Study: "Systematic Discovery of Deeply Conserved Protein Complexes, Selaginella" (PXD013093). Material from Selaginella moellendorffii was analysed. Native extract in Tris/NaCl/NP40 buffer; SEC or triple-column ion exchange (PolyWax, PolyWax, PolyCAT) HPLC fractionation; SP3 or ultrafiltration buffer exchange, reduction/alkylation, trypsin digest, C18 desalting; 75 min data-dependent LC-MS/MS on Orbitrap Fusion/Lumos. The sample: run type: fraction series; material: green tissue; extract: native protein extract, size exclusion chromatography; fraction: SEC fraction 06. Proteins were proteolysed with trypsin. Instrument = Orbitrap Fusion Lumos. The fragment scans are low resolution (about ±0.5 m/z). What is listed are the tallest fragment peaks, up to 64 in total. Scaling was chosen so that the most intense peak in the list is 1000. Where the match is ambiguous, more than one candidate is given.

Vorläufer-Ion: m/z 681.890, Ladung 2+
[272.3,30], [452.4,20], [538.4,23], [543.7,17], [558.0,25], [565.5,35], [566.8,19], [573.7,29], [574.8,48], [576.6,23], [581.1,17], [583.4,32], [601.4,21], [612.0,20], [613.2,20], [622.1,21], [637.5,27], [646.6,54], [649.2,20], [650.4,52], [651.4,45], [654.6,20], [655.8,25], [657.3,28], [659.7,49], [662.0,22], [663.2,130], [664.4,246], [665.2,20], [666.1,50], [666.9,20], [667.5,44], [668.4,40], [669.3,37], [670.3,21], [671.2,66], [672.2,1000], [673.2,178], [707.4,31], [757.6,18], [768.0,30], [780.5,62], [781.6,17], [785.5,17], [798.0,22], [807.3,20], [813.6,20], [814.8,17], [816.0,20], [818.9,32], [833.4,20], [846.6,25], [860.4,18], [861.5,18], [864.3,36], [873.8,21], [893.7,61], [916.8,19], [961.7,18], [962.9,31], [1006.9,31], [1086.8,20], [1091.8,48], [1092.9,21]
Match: TLAALLLEHEPR
Posterior probability: 99%
Molecular formula: C61H103N17O18; Cleavages seen: 7 of 11; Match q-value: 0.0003; Precursor neutral mass: 1361.765 Da
Ion assignments: 272.3 [y2], 538.4 [y4], 565.5 [b6-H2O], 667.5 [y5], 780.5 [y6], 781.6 [y6 isotope], 893.7 [y7], 962.9 [b9], 1006.9 [y8], 1091.8 [b10], 1092.9 [b10 isotope]